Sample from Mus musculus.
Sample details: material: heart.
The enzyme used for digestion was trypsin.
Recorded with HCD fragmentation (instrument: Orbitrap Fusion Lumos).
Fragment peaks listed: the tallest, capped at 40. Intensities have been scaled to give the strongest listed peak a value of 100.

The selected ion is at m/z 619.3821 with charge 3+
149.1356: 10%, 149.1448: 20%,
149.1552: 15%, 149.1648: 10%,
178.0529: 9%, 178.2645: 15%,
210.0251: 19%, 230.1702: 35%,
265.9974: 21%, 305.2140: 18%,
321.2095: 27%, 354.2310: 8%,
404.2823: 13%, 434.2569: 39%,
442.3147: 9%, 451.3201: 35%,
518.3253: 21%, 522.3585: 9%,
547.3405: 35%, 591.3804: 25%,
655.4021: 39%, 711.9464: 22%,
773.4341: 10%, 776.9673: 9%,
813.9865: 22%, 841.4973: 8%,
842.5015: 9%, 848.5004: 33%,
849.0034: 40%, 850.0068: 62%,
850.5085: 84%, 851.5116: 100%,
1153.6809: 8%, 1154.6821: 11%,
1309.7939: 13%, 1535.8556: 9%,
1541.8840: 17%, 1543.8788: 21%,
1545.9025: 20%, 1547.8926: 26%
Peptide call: [+304.2071]-ELPEAEK[+304.2071]K[+304.2071], probability 99%
PTMs: a TMTpro tag on the N-terminus, a TMTpro tag on K7 and a TMTpro tag on K8
Elemental formula: C65[13C]21H145N13[15N]6O24
Calculated monoisotopic mass: 1855.1236 Da
Precursor mass error: +0.4 ppm
Share of listed intensity explained: 23%
Backbone bonds with an ion: 5 of 7
Observed mass: 1855.124 Da
Annotation: 451.3201 = y1 | 442.3147 = y2^2+ | 1309.7939 = y6 | 655.4021 = y6^2+ | 711.9464 = y7^2+ | 434.2569 = b1 | 547.3405 = b2 | 773.4341 = b4 | 305.2140 = tag ion